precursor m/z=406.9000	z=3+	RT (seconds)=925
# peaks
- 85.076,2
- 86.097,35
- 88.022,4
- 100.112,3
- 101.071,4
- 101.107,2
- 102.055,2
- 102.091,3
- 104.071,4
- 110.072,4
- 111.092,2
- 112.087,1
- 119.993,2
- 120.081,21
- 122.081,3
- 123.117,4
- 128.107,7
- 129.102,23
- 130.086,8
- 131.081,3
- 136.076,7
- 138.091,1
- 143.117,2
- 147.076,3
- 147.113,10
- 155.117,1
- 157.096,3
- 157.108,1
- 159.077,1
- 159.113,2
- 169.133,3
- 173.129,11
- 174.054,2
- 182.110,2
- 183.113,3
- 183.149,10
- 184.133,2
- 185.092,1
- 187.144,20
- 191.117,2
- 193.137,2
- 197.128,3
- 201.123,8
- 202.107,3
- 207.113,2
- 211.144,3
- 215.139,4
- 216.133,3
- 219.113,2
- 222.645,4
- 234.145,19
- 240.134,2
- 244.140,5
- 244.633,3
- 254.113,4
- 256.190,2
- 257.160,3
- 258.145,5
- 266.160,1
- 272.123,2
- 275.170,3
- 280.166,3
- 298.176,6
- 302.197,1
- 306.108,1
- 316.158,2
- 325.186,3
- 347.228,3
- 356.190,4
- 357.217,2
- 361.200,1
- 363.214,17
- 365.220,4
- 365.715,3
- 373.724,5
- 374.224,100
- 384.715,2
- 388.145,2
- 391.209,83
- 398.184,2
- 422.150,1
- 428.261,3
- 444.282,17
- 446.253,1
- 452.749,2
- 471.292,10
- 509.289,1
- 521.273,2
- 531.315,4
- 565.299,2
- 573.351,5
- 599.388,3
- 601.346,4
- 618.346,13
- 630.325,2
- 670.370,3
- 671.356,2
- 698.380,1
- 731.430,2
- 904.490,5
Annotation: 147.113: y1 +K, 234.145: y2 +S, 347.228: y3 +I, 444.282: y4 +P, 222.645: y4++, 531.315: y5 +S, 266.160: y5++, 618.346: y6 +S, 731.430: y7 +L, 244.140: b2 +RS, 391.209: b3 +F, 244.633: b4++ +P, 601.346: b5 +L, 129.102: y1-H2O, 130.086: y1-NH3, 216.133: y2-H2O, 357.217: y7-H2O++, 670.370: b6-H2O, 671.356: b6-NH3, 363.214: a3, 573.351: a5, 157.096: SP-CO internal, 173.129: LS-CO internal, 183.113: LS-H2O internal, 183.149: PL-CO internal, 185.092: SP internal, 201.123: LS internal, 211.144: PL internal, 254.113: SSP-H2O internal, 272.123: SSP internal, 280.166: PLS-H2O internal, 298.176: PLS internal, 86.097: immonium L/I, 101.107: immonium K, 112.087: immonium R-NH3, 120.081: immonium F
Suggested sequence: RSFPLSSPISK
Match confidence: 0.99
PTMs: none | Calculated mass: 1217.6768 Da | Error: +1.1 ppm | Share of listed intensity explained: 54%

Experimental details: The biological material was derived from Homo sapiens. Conditions of this sample: material: kidney tumour tissue; clinical group: renal cell carcinoma; extract: HLA class I immunopeptides (W6/32 immunoprecipitation); fraction: 2. Was there a digestion step? No, the peptides were measured without protease treatment. Note that the instrument was Q Exactive HF.